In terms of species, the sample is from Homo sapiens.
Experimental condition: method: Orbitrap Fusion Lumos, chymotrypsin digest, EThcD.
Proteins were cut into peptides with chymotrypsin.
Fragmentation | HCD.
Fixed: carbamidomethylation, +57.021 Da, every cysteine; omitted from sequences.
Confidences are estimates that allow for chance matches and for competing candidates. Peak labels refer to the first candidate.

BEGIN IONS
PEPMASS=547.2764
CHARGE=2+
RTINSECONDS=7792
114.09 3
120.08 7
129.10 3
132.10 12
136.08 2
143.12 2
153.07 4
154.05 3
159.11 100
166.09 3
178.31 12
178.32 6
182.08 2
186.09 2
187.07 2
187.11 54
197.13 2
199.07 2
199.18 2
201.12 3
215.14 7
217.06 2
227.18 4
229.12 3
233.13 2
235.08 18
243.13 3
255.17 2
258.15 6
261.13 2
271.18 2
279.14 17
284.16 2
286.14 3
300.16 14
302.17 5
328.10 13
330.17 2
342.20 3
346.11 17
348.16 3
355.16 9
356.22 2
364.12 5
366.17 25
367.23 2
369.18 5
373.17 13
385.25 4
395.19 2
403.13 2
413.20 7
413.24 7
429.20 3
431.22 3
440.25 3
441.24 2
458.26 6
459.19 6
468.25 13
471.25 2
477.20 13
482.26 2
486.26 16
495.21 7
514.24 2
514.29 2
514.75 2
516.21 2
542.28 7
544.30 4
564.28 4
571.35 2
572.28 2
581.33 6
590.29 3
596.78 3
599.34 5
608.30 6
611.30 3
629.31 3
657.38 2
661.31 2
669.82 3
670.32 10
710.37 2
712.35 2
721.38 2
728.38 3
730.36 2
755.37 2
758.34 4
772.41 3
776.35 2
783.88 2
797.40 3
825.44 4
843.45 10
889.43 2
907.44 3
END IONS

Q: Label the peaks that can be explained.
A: 132.10 (y1 +L), 279.14 (y2 +M[Oxidation]), 366.17 (y3 +S), 495.21 (y4 +E), 608.30 (y5 +I), 721.38 (y6 +L), 907.44 (y8 +AD), 187.11 (b2 +SV), 258.15 (b3 +A), 373.17 (b4 +D), 486.26 (b5 +L), 599.34 (b6 +I), 728.38 (b7 +E), 114.09 (y1-H2O), 215.14 (y2-CH4SO), 261.13 (y2-H2O), 302.17 (y3-CH4SO), 348.16 (y3-H2O), 431.22 (y4-CH4SO), 477.20 (y4-H2O), 544.30 (y5-CH4SO), 590.29 (y5-H2O), 657.38 (y6-CH4SO), 772.41 (y7-CH4SO), 843.45 (y8-CH4SO), 889.43 (y8-H2O), 355.16 (b4-H2O), 468.25 (b5-H2O), 581.33 (b6-H2O), 710.37 (b7-H2O), 797.40 (b8-H2O), 159.11 (a2), 458.26 (a5), 571.35 (a6), 187.07 (internal AD), 199.18 (internal LI-CO), 201.12 (internal DL-CO), 217.06 (internal SM[Oxidation]-H2O), 227.18 (internal LI), 229.12 (internal DL), 235.08 (internal SM[Oxidation]), 243.13 (internal IE), 286.14 (internal VAD), 300.16 (internal ADL), 330.17 (internal IES), 342.20 (internal DLI), 346.11 (internal ESM[Oxidation]-H2O), 356.22 (internal LIE), 364.12 (internal ESM[Oxidation]), 413.24 (internal ADLI), 471.25 (internal DLIE)

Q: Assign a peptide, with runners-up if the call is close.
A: SVADLIESM[Oxidation]L (almost certain)

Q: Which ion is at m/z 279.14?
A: Identity of m/z 279.14: y2 - the last 2 residues (ML), charge 1+.